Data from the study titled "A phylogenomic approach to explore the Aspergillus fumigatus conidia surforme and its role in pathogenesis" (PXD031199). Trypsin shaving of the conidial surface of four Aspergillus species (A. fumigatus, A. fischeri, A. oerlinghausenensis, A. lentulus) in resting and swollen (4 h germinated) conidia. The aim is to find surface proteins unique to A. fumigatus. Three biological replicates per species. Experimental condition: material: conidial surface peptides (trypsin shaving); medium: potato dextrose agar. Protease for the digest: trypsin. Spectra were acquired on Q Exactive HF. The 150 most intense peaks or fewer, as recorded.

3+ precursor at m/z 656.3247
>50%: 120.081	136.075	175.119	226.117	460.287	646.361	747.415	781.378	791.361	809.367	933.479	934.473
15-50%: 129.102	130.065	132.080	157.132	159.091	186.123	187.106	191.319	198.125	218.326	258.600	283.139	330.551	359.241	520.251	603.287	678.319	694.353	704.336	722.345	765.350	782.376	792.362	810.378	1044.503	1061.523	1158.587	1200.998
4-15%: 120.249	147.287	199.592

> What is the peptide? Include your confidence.
RDTFTTSPQGETWTAIR, high, 99%

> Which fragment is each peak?
175.119 → y1
359.241 → y3
460.287 → y4
646.361 → y5
747.415 → y6
933.479 → y8
1061.523 → y9
1158.587 → y10
520.251 → b4
722.345 → b6
809.367 → b7
1044.503 → y9-NH3
603.287 → b5-H2O
704.336 → b6-H2O
791.361 → b7-H2O
694.353 → a6
781.378 → a7
198.125 → internal PQ-CO
226.117 → internal PQ
283.139 → internal PQG
120.081 → F immonium
159.091 → W immonium
782.376 → a7 isotope
792.362 → b7-H2O isotope

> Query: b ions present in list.
b4, b6 and b7.

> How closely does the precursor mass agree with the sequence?
Calc. m/z 656.3254, error -1.1 ppm.

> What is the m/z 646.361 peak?
You are looking at y5 at m/z 646.361, which corresponds to the last 5 residues (WTAIR), charge 1+.

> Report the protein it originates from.
Laccase abr2 (abr2, E9RBR0, Aspergillus fumigatus), residues 526 to 542; it is shared, with other genes numbering 3.